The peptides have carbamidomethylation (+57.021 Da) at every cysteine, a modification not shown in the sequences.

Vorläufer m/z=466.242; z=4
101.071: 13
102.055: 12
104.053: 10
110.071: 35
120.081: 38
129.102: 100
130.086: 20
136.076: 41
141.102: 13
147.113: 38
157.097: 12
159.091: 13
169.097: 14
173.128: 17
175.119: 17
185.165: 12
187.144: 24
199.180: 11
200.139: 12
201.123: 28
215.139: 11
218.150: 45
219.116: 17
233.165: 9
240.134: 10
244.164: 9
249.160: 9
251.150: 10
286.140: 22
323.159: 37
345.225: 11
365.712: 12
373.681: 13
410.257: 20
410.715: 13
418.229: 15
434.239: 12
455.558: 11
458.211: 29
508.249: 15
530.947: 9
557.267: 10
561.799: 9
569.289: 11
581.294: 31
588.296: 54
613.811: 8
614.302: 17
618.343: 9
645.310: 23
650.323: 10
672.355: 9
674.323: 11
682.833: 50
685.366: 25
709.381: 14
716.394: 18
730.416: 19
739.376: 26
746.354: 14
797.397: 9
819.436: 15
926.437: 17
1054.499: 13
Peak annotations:
a2: 129.102
y15+++: 588.296
y11++: 682.833
y2: 218.150
immonium Y: 136.076
immonium F: 120.081
y1: 147.113
immonium H: 110.071
y5: 581.294
y2-NH3: 201.123
y12++: 739.376
int(GDI): 286.140
y1-NH3: 130.086
y10++: 614.302
y7-H2O: 819.436
y4: 418.229
y6: 709.381
y7-NH3++: 410.715
immonium Q: 101.071
immonium E: 102.055
b2: 157.097
y2-H2O: 200.139
y11+++: 455.558
y11-NH3++: 674.323
y14+++: 569.289
int(LH): 251.150
y13+++: 530.947
Peptide: VGDILHNFEQKYAEAK
P(correct): 0.99
Molecular formula: C84H128N22O26 | Calculated monoisotopic mass: 1860.9370 Da | Protein match: Adenylosuccinate synthetase (purA, A0A412Y5X7) | Order not shown by the fragments: N7-Q10, A13-E14

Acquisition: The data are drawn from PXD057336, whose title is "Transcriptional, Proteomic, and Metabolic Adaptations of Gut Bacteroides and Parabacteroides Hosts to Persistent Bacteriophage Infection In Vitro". Proteins were subjected to digestion with trypsin. MS2 spectra: HCD, acquired on Orbitrap Exploris 480.